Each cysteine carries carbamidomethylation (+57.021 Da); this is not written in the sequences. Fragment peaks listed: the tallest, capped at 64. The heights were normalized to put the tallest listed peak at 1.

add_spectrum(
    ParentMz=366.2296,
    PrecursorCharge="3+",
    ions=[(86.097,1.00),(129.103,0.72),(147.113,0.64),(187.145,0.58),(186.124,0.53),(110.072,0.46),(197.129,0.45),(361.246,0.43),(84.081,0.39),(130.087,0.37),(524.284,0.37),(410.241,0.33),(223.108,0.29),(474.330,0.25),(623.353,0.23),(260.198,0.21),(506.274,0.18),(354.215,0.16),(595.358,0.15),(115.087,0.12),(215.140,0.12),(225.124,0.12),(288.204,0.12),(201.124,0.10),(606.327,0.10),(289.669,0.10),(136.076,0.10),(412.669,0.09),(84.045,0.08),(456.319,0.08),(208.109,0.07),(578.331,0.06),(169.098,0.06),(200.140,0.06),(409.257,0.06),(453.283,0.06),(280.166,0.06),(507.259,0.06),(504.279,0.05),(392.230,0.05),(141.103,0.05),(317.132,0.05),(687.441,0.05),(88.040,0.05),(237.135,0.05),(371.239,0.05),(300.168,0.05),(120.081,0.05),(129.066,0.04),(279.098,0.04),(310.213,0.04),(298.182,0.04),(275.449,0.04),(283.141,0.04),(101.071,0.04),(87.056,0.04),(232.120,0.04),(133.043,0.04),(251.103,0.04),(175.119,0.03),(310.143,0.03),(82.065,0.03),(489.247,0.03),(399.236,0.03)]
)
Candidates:
* [Glu->pyro-Glu]-ELGKNVLTIK (99%)
Formula: C50H89N13O14; Share of listed intensity explained: 73%; Backbone bonds with an ion: 7 of 9; Neutral mass: 1095.667 Da; Order not fixed by the main ion series: E1-L2, G3-K4
Assignments:
- imm L/I, 86.097
- y1-H2O+, 129.103
- y1+, 147.113
- int. LT-CO, 187.145
- int. GK, 186.124
- a2+, 197.129
- y3+, 361.246
- imm K-NH3, 84.081
- y1-NH3+, 130.087
- b5+, 524.284
- b4+, 410.241
- y4+, 474.330
- b6+, 623.353
- y2+, 260.198
- b5-H2O+, 506.274
- a6+, 595.358
- int. LT, 215.140
- b2+, 225.124
- b6-NH3+, 606.327
- a1+, 84.045
- y4-H2O+, 456.319
- b5-NH3+, 507.259
- b4-H2O+, 392.230
- y6+, 687.441
- int. GKN, 300.168
- imm N, 87.056
- int. GKNV, 399.236

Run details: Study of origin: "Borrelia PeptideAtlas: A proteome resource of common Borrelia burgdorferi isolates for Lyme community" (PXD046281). The origin of the sample is Borreliella burgdorferi. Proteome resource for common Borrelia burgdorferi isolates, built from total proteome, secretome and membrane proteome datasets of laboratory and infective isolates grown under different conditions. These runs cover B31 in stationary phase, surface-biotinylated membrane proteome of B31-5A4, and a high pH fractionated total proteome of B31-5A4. The sample: run type: fraction series; strain: B31-5A4; extract: total proteome, high pH reversed-phase fractionation; fraction: fraction 9.